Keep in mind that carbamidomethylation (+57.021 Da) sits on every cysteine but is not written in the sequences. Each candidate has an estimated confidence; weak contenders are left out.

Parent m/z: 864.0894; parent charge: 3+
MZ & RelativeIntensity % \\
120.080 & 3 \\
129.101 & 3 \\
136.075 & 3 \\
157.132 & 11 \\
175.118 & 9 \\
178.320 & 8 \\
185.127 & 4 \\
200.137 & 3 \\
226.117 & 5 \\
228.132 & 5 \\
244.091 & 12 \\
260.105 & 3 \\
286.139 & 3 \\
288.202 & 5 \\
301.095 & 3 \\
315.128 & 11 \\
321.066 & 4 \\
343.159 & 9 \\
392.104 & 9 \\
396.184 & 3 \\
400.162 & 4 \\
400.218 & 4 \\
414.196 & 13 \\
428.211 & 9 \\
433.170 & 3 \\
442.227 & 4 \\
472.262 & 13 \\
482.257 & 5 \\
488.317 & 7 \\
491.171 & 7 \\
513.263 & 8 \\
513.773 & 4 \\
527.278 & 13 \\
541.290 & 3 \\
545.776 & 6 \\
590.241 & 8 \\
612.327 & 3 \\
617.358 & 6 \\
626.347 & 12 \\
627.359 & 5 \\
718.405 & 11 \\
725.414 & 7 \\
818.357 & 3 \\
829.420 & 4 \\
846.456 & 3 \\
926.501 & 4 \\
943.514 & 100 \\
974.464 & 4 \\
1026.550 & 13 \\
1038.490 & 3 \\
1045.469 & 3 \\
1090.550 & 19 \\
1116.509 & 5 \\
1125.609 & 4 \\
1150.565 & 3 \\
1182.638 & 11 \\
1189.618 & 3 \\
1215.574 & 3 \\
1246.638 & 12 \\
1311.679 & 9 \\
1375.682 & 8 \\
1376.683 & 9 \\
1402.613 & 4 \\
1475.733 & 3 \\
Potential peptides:
- AIDGAVVVCCAVEGVM[Oxidation]PQTETVLR (99%)
PTMs: oxidation on M16
Theoretical neutral mass: 2589.2601 Da
Share of listed intensity explained: 75%
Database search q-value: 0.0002
From protein: Elongation factor 2 (fusA, Q6LXI2)
Residues: 111-134
Neutral mass: 2589.246 Da
Explained peaks: y8 = 943.514, y9 = 1090.550, b6 = 527.278, y8++ = 472.262, y9-CH4SO = 1026.550, y11 = 1246.638, b7 = 626.347, internal-DGA = 244.091, y11-CH4SO = 1182.638, a2 = 157.132, y6 = 718.405, b5 = 428.211, y1 = 175.118, y12 M+1 = 1376.683, internal-DGAV = 343.159, y12-CH4SO = 1311.679, internal-CCA = 392.104, y12 = 1375.682, b8 = 725.414, internal-VCCA = 491.171, y4 = 488.317, y5 = 617.358, y9++ = 545.776, b11 = 1116.509, internal-PQ = 226.117, internal-GAV = 228.132, y2 = 288.202, a5 = 400.218, b2 = 185.127, internal-CC = 321.066, internal-EGVM[Oxidation] = 433.170, y10 = 1189.618, internal-VC = 260.105, internal-IDG = 286.139, b10 = 1045.469, y7 = 846.456, b12 = 1215.574

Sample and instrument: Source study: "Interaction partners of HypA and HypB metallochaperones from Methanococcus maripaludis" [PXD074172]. The sample under study is from Methanococcus maripaludis. Experimental condition: material: Strep-Tactin affinity-purified protein complexes. The protease here was trypsin. Mass spectrometer used: Orbitrap Fusion Lumos.